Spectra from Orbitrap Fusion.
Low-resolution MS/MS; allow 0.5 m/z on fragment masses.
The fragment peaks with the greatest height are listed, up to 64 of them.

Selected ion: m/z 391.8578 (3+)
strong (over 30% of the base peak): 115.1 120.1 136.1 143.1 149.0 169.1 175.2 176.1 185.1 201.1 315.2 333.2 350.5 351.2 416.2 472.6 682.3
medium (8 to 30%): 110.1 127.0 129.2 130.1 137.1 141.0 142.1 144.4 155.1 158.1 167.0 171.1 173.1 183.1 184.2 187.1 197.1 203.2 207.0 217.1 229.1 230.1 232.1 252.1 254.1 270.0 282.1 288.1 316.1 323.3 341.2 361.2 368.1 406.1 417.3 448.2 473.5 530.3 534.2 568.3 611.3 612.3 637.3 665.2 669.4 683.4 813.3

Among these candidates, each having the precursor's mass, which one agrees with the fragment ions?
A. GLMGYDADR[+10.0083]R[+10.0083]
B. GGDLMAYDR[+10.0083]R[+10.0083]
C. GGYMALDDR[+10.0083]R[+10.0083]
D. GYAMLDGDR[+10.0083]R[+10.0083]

B (GGDLMAYDR[+10.0083]R[+10.0083]). For the b and y ions, the match counts are 5 for A, 10 for B, 5 for C and 3 for D.

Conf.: 99%
Peak assignments: 115.1 b2, 136.1 immonium Y, 176.1 y2^2+, 185.1 y1, 230.1 b3, 333.2 y2-18, 350.5 y5^2+, 351.2 y2, 416.2 y6^2+, 448.2 y3-18, 472.6 y7^2+, 530.3 y8^2+, 611.3 y4-18